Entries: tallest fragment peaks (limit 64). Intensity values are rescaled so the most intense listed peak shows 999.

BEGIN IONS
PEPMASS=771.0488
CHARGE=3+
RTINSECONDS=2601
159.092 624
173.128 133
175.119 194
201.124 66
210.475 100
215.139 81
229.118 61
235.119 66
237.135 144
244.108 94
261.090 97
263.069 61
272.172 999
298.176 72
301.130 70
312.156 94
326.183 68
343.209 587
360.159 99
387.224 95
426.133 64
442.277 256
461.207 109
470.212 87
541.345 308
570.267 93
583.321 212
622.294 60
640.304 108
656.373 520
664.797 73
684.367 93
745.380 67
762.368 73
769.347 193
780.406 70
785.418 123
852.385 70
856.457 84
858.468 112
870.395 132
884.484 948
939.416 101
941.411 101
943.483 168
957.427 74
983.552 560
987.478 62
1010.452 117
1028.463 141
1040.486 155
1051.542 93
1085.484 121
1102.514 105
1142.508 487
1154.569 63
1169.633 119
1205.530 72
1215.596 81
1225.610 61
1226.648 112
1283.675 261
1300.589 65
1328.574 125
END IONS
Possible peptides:
1) VHSSASAETSAGGWVDIDVVPAR (confidence 0.99)
PTMs: none | Formula: C99H155N29O35 | Theoretical neutral mass: 2310.1240 Da | Matched intensity: 62% | Cleavages seen: 15 of 22 | Measured neutral mass: 2310.125 Da | Stretches of unproven order: V1-H2, S3-A7, D16-I17, P21-A22
Explained peaks:
| m/z | ion |
|---|---|
| 175.119 | y1+ |
| 343.209 | y3+ |
| 442.277 | y4+ |
| 541.345 | y5+ |
| 656.373 | y6+ |
| 884.484 | y8+ |
| 983.552 | y9+ |
| 1169.633 | y10+ |
| 1226.648 | y11+ |
| 1283.675 | y12+ |
| 237.135 | b2+ |
| 640.304 | b7+ |
| 769.347 | b8+ |
| 870.395 | b9+ |
| 957.427 | b10+ |
| 1028.463 | b11+ |
| 1085.484 | b12+ |
| 1142.508 | b13+ |
| 664.797 | b14++ |
| 326.183 | y3-NH3+ |
| 622.294 | b7-H2O+ |
| 852.385 | b9-H2O+ |
| 939.416 | b10-H2O+ |
| 470.212 | b10-H2O++ |
| 1010.452 | b11-H2O+ |
| 201.124 | int DI-CO |
| 229.118 | int DI |
| 244.108 | int GW |
| 301.130 | int GGW |
| 159.092 | immonium W |

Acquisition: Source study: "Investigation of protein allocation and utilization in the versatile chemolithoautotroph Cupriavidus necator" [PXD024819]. The specimen is from Cupriavidus necator H16. Sample details: strain: H16 (DSM 428); genome: GCA_000009285.2; material: whole cells; setting: chemostat steady state; medium: minimal medium, ammonium limitation (fructose carbon source); dilution rate: 0.20 per hour. The enzyme used for digestion was trypsin. Tandem mass spectra were obtained on Q Exactive HF by means of HCD fragmentation.